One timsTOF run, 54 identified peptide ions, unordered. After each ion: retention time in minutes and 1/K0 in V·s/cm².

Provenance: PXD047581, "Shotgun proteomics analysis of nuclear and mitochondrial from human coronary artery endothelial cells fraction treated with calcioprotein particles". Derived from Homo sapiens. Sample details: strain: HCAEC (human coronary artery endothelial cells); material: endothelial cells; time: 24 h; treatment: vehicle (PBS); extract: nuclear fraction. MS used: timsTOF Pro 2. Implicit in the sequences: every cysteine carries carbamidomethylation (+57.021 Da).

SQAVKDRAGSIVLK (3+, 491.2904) RT 10.8 min; 1/K0 = 0.784
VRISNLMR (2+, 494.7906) RT 14.5 min; 1/K0 = 0.853
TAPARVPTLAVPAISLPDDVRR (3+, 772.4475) RT 39.2 min; 1/K0 = 1.040
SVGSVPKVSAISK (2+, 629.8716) RT 15.0 min; 1/K0 = 0.969
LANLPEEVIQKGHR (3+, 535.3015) RT 19.3 min; 1/K0 = 0.817
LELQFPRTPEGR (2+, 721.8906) RT 26.8 min; 1/K0 = 1.007
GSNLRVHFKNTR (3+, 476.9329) RT 7.7 min; 1/K0 = 0.814
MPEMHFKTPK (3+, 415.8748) RT 14.3 min; 1/K0 = 0.741
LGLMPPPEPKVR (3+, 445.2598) RT 24.8 min; 1/K0 = 0.757
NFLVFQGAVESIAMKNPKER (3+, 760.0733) RT 39.4 min; 1/K0 = 0.986
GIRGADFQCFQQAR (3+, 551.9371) RT 19.4 min; 1/K0 = 0.792
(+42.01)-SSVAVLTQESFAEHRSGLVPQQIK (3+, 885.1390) RT 39.4 min; 1/K0 = 1.052
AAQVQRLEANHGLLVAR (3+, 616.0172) RT 18.0 min; 1/K0 = 0.896
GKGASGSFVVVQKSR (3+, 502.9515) RT 9.0 min; 1/K0 = 0.830
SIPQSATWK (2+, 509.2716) RT 14.7 min; 1/K0 = 0.802
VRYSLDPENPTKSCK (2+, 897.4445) RT 12.9 min; 1/K0 = 1.100
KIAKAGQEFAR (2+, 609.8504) RT 11.5 min; 1/K0 = 0.916
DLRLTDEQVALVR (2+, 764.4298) RT 31.5 min; 1/K0 = 1.034
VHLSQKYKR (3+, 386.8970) RT 6.7 min; 1/K0 = 0.710
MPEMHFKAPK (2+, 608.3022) RT 14.4 min; 1/K0 = 0.945
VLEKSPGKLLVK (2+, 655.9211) RT 13.2 min; 1/K0 = 1.005
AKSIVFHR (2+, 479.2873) RT 7.8 min; 1/K0 = 0.841
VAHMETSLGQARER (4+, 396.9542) RT 9.1 min; 1/K0 = 0.769
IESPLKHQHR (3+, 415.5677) RT 7.2 min; 1/K0 = 0.749
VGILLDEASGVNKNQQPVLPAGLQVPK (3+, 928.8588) RT 43.0 min; 1/K0 = 1.010
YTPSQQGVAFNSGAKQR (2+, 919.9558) RT 12.0 min; 1/K0 = 1.146
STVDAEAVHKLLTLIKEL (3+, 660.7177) RT 51.6 min; 1/K0 = 0.889
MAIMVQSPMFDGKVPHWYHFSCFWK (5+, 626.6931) RT 46.2 min; 1/K0 = 0.907
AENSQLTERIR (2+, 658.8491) RT 10.4 min; 1/K0 = 0.955
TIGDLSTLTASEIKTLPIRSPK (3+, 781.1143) RT 40.7 min; 1/K0 = 1.047
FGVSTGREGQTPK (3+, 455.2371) RT 9.6 min; 1/K0 = 0.797
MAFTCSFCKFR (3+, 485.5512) RT 25.9 min; 1/K0 = 0.775
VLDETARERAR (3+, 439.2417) RT 7.5 min; 1/K0 = 0.744
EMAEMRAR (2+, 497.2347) RT 7.8 min; 1/K0 = 0.852
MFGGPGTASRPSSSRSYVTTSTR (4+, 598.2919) RT 13.9 min; 1/K0 = 0.910
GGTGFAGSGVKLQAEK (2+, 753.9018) RT 15.3 min; 1/K0 = 1.093
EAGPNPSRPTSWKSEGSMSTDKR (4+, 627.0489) RT 10.9 min; 1/K0 = 0.866
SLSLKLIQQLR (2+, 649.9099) RT 33.7 min; 1/K0 = 1.001
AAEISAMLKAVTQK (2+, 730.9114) RT 32.8 min; 1/K0 = 1.085
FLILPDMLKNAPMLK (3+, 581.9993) RT 49.1 min; 1/K0 = 0.859
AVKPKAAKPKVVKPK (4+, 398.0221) RT 6.9 min; 1/K0 = 0.793
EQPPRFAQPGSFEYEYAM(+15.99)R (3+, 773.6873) RT 28.2 min; 1/K0 = 0.908
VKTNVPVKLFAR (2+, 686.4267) RT 19.3 min; 1/K0 = 0.993
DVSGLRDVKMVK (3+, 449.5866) RT 15.9 min; 1/K0 = 0.775
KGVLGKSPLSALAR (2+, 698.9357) RT 20.3 min; 1/K0 = 1.005
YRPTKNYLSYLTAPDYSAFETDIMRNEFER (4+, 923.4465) RT 45.7 min; 1/K0 = 1.090
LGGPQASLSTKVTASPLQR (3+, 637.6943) RT 24.0 min; 1/K0 = 0.868
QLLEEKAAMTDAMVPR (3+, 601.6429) RT 28.1 min; 1/K0 = 0.901
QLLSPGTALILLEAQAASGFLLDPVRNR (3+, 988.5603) RT 54.4 min; 1/K0 = 1.232
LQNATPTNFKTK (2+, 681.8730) RT 10.2 min; 1/K0 = 0.977
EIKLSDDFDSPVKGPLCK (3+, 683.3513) RT 31.1 min; 1/K0 = 0.908
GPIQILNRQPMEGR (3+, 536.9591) RT 23.1 min; 1/K0 = 0.806
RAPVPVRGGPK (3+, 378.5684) RT 7.3 min; 1/K0 = 0.731
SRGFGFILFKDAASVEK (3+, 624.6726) RT 35.8 min; 1/K0 = 0.901